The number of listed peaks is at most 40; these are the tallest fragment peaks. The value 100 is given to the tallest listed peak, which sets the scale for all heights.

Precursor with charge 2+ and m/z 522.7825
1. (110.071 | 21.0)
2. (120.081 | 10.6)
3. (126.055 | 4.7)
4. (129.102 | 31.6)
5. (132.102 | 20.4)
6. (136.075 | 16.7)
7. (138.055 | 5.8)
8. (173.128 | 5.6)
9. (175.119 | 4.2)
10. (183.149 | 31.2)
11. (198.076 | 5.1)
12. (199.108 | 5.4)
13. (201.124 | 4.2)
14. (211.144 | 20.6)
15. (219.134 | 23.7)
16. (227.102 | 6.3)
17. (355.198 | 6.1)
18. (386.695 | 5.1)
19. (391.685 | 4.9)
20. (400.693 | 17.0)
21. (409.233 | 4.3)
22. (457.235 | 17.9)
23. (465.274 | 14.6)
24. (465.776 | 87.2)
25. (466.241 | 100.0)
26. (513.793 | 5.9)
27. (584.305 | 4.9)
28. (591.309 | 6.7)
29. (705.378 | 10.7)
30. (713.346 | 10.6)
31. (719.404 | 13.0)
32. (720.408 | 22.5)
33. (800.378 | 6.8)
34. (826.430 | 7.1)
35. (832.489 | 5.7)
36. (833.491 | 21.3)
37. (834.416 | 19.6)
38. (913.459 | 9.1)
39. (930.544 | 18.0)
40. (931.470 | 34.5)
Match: LPEKTQESL
Reliability: 99%
Close rivals: none
Modifications: none | Theoretical neutral mass: 1043.5499 Da | Precursor mass error: +0.5 ppm | Cleavages seen: 5 of 8 | From protein: Tumor protein D52 (TPD52, P55327) | Position in protein: 216-224 | Organism: Homo sapiens | Measured neutral mass: 1043.550 Da
Interpreted peaks:
466.241	y8++
931.470	y8+
183.149	a2+
219.134	y2+
211.144	b2+
132.102	y1+
834.416	y7+
457.235	b8++
705.378	y6+
713.346	int. PEKTQE
913.459	b8+
826.430	b7+
227.102	int. PE
355.198	int. PEK
199.108	int. PE-CO
584.305	int. PEKTQ
201.124	y2-H2O+

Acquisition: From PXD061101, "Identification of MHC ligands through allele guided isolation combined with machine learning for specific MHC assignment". The sample derives from Homo sapiens. Sample details: strain: LP-1; material: cell line MHC class I immunopeptides; extract: sequential acetonitrile elution (mix). The peptides were measured without protease digestion. For these measurements the instrument was Q Exactive and fragmentation was done by HCD.